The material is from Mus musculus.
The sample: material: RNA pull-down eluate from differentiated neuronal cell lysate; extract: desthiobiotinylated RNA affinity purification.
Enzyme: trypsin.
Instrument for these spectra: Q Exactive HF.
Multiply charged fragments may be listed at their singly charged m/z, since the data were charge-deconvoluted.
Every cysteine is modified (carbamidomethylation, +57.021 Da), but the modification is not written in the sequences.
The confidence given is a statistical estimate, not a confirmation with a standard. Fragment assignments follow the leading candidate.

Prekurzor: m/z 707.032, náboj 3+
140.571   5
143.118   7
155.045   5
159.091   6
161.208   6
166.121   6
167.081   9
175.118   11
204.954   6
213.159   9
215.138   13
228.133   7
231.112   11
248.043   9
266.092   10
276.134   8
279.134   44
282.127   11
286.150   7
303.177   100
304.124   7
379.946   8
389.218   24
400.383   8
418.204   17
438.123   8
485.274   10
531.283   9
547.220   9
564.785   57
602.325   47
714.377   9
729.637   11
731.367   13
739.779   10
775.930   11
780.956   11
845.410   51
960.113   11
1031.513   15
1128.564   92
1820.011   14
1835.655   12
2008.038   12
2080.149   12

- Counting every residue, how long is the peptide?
  Residues: 18.

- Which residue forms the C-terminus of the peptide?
  Arginine, R.

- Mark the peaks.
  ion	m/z
y1 +R	175.12
y2 +Q	303.18
y3 +D	418.20
y4 +I	531.28
y5 +A	602.33
y6 +E	731.37
y7 +N	845.41
y9 +SV	1031.51
y10 +P	1128.56
y10^2	564.79
b2 +QF	276.13
b3 +L	389.22
y2-NH3	286.15
b4-NH3	485.27
internal LN	228.13

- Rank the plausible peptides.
  QFLILNDFPSVNEAIDQR
Est. probability: 0.99